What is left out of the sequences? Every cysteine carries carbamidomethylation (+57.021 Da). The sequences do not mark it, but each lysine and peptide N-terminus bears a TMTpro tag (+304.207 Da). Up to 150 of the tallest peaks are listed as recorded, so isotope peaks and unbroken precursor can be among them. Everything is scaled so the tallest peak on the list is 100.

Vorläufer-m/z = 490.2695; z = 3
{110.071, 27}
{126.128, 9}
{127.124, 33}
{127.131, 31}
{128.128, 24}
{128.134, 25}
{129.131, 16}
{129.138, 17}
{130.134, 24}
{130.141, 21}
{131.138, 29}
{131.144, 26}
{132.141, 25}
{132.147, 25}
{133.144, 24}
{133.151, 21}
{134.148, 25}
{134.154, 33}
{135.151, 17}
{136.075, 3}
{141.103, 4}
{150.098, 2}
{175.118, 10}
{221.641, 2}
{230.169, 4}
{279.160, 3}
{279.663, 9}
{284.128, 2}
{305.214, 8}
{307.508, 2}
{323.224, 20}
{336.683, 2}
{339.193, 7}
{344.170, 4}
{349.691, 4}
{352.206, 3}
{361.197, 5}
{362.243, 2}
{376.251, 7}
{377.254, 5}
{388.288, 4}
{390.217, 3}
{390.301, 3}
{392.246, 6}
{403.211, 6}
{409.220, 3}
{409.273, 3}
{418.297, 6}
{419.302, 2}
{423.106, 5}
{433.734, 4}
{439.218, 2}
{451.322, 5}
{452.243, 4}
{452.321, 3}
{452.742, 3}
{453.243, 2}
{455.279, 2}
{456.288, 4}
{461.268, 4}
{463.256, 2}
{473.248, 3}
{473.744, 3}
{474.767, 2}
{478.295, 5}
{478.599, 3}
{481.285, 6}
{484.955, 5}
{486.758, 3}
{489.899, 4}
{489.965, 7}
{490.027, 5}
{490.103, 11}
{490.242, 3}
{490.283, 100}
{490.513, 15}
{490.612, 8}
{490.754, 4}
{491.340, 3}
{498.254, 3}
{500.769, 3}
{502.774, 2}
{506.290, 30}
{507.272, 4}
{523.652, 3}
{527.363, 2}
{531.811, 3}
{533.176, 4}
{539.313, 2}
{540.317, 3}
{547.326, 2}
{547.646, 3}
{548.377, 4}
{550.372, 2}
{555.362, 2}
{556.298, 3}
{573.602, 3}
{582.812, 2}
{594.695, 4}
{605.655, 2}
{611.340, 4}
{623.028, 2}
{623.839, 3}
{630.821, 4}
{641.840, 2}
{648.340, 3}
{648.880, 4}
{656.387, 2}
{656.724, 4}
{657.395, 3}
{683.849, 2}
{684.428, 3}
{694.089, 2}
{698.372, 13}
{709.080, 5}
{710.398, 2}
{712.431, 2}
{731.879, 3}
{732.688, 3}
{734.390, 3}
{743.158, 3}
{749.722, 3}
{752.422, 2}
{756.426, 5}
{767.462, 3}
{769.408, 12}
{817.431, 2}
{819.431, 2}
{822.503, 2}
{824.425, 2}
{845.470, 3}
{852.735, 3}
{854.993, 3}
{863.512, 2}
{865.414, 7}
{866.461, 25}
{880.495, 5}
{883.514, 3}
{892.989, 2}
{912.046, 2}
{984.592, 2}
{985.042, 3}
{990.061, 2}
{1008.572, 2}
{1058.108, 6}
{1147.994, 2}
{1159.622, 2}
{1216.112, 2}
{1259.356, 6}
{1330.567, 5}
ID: SNPPASIHWR, confident, 99%
Chemical formula: C60[13C]7H102N18[15N]2O17 | Mass error: -2.8 ppm | Explained intensity: 53% | From protein: Neural cell adhesion molecule 2 (NCAM2, O15394) | Order not fixed by the main ion series: none
Interpreted peaks:
  175.118 y1
  361.197 y2
  498.254 y3
  611.340 y4
  698.372 y5
  349.691 y5(2+)
  769.408 y6
  866.461 y7
  433.734 y7(2+)
  392.246 b1
  506.290 b2
  344.170 y2-NH3
  473.744 y8-NH3(2+)
  478.295 a2
  409.220 ASIH internal
  110.071 immonium H
  305.214 intact tag
  126.128 tag reporter
  127.124 tag reporter
  127.131 tag reporter
  128.128 tag reporter
  128.134 tag reporter
  129.131 tag reporter
  129.138 tag reporter
  130.134 tag reporter
  130.141 tag reporter
  131.138 tag reporter
  131.144 tag reporter
  132.141 tag reporter
  132.147 tag reporter
  133.144 tag reporter
  133.151 tag reporter
  134.148 tag reporter
  134.154 tag reporter
  135.151 tag reporter

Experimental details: The sample was obtained from Homo sapiens. Post-mortem spinal cord tissue from C9orf72 ALS patients treated with the antisense oligonucleotide BIIB078, untreated C9orf72 ALS cases and controls was profiled by global proteomics to assess target engagement and proteome changes. Samples were TMT-multiplexed in two batches, each fractionated offline by high-pH reversed-phase chromatography. Sample conditions: run type: fraction series; material: spinal cord tissue; extract: high-pH reversed-phase peptide fraction; fraction: 87. Protease: trypsin. The peptide ions were fragmented by HCD; the mass spectrometer was Orbitrap Astral.